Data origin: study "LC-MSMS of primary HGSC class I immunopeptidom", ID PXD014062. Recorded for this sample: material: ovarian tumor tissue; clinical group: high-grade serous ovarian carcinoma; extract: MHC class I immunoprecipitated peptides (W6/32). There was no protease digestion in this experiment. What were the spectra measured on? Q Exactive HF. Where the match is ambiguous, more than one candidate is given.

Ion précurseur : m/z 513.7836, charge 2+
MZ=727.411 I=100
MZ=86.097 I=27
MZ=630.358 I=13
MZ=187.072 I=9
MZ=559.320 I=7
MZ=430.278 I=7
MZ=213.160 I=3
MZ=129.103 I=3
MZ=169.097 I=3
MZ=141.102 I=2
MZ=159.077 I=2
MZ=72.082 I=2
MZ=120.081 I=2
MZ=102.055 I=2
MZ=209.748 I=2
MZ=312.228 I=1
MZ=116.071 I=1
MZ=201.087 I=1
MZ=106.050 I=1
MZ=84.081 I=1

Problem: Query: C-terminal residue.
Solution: Alanine, written A.

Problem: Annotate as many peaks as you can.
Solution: 430.278 [y4], 559.320 [y5 +E], 630.358 [y6 +A], 727.411 [y7 +P], 187.072 [b2 +GE], 159.077 [a2], 141.102 [int PA-CO], 169.097 [int PA], 201.087 [int AE], 86.097 [imm. L/I], 102.055 [imm. E]

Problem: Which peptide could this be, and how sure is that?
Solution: GEIPAELRAA, probability 99%

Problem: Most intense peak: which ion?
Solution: m/z 727.411 = y7; the last 7 residues (PAELRAA), charge 1+.

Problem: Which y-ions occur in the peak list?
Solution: y4, y5, y6 and y7.